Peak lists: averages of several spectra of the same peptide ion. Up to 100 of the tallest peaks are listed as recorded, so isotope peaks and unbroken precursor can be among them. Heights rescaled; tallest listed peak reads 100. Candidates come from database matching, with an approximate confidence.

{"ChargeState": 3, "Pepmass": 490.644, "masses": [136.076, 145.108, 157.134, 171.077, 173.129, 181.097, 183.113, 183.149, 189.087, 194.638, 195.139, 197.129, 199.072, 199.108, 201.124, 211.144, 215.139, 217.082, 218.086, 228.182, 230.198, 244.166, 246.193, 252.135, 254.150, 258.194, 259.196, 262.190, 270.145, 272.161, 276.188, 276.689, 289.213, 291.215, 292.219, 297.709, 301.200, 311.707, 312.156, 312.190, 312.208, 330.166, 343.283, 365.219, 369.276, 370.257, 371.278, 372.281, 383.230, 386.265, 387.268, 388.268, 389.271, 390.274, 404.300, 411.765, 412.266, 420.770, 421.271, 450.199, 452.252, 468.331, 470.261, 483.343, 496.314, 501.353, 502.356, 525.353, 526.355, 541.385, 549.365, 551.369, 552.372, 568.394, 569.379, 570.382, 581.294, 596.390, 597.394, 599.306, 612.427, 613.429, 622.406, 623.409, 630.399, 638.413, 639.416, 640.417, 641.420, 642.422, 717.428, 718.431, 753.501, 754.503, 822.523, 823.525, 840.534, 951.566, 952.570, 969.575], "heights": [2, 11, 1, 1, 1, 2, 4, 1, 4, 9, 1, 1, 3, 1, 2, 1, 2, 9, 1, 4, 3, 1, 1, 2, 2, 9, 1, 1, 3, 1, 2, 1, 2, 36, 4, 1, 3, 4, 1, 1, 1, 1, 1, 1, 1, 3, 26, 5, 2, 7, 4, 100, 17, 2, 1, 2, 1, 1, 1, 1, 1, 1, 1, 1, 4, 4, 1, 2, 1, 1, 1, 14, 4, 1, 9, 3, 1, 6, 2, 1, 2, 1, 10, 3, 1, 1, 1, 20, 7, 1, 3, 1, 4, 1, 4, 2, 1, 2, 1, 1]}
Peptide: [iTRAQ4plex]-LLPTAISEIPK[iTRAQ4plex] (0.99)
PTMs: an iTRAQ 4-plex tag on the N-terminus and an iTRAQ 4-plex tag on K11; Monoisotopic mass: 1468.9109 Da; Explained intensity: 85%; Bond coverage: 10 of 10; Residues whose order the peaks leave open: none
Fragment ions:
- 145.108: cleaved tag
- 173.129: int(IS-CO)
- 181.097: int(PT-H2O)
- 183.113: int(IS-H2O)
- 183.149: int(LP-CO)
- 189.087: int(SE-CO)
- 194.638: y2++
- 195.139: y2++ isotope
- 199.072: int(SE-H2O)
- 199.108: int(PT)
- 201.124: int(IS)
- 211.144: int(LP)
- 217.082: int(SE)
- 218.086: int(SE) isotope
- 230.198: a1
- 252.135: int(PTA-H2O)
- 254.150: int(AIS-H2O)
- 258.194: b1
- 259.196: b1 isotope
- 270.145: int(PTA)
- 272.161: int(AIS)
- 291.215: y1
- 292.219: y1 isotope
- 312.156: int(ISE-H2O)
- 312.190: int(LPT)
- 330.166: int(ISE)
- 343.283: a2
- 370.257: y2-H2O
- 371.278: b2
- 372.281: b2 isotope
- 383.230: int(LPTA)
- 388.268: y2
- 389.271: y2 isotope
- 390.274: y2 2nd isotope
- 468.331: b3
- 470.261: int(PTAIS)
- 483.343: y3-H2O
- 501.353: y3
- 502.356: y3 isotope
- 541.385: a4
- 551.369: b4-H2O
- 552.372: b4-H2O isotope
- 569.379: b4
- 570.382: b4 isotope
- 599.306: int(PTAISE)
- 612.427: a5
- 613.429: a5 isotope
- 622.406: b5-H2O
- 623.409: b5-H2O isotope
- 630.399: y4
- 640.417: b5
- 641.420: b5 isotope
- 642.422: b5 2nd isotope
- 717.428: y5
- 718.431: y5 isotope
- 753.501: b6
- 754.503: b6 isotope
- 822.523: b7-H2O
- 823.525: b7-H2O isotope
- 840.534: b7
- 951.566: b8-H2O
- 952.570: b8-H2O isotope
- 969.575: b8

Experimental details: Species of origin: Plasmodium falciparum. Fragmentation method: HCD.